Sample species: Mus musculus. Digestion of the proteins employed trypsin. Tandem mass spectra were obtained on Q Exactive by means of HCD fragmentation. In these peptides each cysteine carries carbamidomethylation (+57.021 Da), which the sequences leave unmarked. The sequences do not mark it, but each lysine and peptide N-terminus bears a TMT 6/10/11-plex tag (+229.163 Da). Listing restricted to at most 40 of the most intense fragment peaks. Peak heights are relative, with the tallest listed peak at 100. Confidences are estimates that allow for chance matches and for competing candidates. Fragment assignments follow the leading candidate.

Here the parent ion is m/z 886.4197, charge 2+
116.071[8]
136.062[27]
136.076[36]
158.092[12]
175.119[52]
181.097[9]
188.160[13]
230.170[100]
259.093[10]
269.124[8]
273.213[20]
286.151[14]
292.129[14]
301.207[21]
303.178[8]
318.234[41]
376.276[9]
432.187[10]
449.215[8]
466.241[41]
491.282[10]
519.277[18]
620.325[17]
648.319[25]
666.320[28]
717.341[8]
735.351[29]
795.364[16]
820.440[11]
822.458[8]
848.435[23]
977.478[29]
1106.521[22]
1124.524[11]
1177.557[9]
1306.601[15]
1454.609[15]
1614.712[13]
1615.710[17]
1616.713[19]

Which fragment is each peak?
175.119: y1 +R, 303.178: y2 +Q, 466.241: y3 +Y, 666.320: y5 +AE, 795.364: y6 +E, 1124.524: y9 +SLE, 301.207: b1 +A, 519.277: b2 +W[+31.9898], 648.319: b3 +E, 735.351: b4 +S, 848.435: b5 +L, 977.478: b6 +E, 1106.521: b7 +E, 1177.557: b8 +A, 1306.601: b9 +E, 158.092: y1-NH3, 286.151: y2-NH3, 449.215: y3-NH3, 1454.609: y11-NH3, 717.341: b4-H2O, 273.213: a1, 491.282: a2, 620.325: a3, 820.440: a5, 259.093: internal EE, 292.129: internal YQ, 136.076: Imm-Y, 230.170: cleaved tag

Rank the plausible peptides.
{"AW[+31.9898]ESLEEAEYQR": 0.90}